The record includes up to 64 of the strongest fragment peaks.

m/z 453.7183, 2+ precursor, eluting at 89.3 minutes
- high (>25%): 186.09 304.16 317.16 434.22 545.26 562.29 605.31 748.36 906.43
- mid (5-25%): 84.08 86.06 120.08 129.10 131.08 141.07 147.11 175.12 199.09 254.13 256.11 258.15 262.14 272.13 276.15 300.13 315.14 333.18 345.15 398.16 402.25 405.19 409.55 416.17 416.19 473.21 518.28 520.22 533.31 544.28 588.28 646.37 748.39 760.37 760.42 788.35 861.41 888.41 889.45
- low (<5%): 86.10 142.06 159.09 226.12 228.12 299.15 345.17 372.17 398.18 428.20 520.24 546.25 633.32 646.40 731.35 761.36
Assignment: [Carbamidomethyl]-TWQTADK [0.80]
Precursor neutral mass: 905.422 Da
Ions assigned: y1 147.11 | y2 262.14 | y3 333.18 | y4 434.22 | y5 562.29 | y6 748.36 | b2 345.15 | b3 473.21 | y5-H2O 544.28 | y5-NH3 545.26 | y6-NH3 731.35 | a1 131.08 | a2 317.16 | precursor 906.43 | internal-WQT-H2O 398.18 | internal-WQT 416.19 | imm(W) 159.09

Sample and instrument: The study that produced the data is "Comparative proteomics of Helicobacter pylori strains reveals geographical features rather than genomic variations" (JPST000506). Sample details: organism: Helicobacter pylori. enzyme=trypsin.